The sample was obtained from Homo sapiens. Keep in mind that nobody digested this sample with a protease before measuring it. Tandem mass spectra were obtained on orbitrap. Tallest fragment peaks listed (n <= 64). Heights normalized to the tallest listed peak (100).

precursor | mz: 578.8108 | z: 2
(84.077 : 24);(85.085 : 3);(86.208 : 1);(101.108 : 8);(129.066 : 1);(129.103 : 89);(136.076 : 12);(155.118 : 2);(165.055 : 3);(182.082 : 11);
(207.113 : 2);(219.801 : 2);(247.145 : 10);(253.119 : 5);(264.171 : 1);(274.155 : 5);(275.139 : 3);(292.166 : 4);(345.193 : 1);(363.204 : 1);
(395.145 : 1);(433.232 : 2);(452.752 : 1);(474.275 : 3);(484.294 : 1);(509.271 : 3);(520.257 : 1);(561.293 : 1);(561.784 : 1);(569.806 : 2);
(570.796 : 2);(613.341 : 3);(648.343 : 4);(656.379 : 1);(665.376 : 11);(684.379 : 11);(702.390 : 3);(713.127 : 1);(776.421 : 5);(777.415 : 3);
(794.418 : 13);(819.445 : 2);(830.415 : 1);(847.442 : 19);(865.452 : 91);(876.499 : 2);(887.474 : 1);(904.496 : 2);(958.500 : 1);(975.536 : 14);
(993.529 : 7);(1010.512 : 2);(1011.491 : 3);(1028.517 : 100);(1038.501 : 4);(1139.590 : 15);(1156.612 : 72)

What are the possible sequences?
KYAERKGAAY (prob. 0.99)

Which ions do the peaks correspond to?
y1 182.08, y2 253.12, y5 509.27, y6 665.38, y7 794.42, y8 865.45, y8^2+ 433.23, y9 1028.52, b2 292.17, b3 363.20, b5 648.34, b8 904.50, b8^2+ 452.75, b9 975.54, y8-H2O 847.44, y9-H2O 1010.51, y9-NH3 1011.49, b2-H2O 274.16, b2-NH3 275.14, b3-H2O 345.19, b8-NH3 887.47, b9-NH3 958.50, a1 101.11, a2 264.17, precursor-H2O^2+ 569.81, precursor 1156.61, int(GA) 129.07, Imm-Y 136.08

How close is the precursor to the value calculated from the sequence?
The computed m/z is 578.8091; the error is therefore +2.9 ppm.

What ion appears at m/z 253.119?
m/z 253.119 = y2; the last 2 residues (AY), charge 1+.